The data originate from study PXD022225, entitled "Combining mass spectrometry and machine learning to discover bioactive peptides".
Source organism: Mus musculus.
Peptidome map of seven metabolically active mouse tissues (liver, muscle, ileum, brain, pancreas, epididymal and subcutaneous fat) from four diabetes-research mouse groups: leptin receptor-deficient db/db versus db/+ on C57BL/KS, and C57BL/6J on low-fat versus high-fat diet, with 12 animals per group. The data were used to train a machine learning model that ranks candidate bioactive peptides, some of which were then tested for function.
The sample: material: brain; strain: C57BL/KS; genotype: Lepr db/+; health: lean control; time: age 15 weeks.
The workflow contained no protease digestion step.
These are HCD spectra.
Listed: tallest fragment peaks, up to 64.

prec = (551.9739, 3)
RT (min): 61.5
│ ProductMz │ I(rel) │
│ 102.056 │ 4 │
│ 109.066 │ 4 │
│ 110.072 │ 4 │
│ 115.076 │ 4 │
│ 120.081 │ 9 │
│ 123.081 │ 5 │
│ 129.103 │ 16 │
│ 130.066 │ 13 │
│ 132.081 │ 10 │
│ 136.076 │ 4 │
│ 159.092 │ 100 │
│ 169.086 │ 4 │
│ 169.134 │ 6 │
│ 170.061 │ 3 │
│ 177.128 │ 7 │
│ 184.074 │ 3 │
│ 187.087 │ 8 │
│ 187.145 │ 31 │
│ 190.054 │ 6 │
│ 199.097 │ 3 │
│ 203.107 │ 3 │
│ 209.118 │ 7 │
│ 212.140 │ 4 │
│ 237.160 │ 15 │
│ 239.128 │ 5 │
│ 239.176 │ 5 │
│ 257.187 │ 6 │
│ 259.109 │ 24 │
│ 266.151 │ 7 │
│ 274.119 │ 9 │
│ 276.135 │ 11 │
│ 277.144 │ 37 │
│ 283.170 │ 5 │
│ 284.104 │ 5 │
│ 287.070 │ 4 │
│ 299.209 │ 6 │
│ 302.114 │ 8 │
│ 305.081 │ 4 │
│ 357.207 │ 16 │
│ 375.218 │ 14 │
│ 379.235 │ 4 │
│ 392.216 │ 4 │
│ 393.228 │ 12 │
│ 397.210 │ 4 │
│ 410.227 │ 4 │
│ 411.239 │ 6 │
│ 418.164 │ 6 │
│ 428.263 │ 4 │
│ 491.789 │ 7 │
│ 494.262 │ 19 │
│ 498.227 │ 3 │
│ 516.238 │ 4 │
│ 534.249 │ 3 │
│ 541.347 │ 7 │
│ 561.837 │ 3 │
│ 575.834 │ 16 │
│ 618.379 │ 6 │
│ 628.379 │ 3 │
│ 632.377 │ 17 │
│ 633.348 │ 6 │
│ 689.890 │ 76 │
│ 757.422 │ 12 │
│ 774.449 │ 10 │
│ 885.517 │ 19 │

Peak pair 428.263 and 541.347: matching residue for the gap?
The spacing comes out at 113.084. That corresponds to leucine or isoleucine (L/I), residue mass 113.084.

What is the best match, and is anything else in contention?
RLASLSEKPPAIDWA
Confidence: confident

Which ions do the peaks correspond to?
{"imm(E)": 102.056, "imm(W)": 159.092, "PPA internal": 266.151, "DW-28 internal": 274.119, "y2": 276.135, "DW internal": 302.114, "PPAI internal": 379.235, "PAID internal": 397.210, "b4-17": 411.239, "b4": 428.263, "b9^2+": 491.789, "PPAID internal": 494.262, "b5": 541.347, "b11^2+": 575.834, "b6": 628.379, "b12^2+": 632.377, "b13^2+": 689.890, "b7": 757.422, "b8": 885.517}

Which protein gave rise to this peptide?
ATP synthase peripheral stalk subunit d, mitochondrial (Atp5pd, Q9DCX2), residues 41 to 55.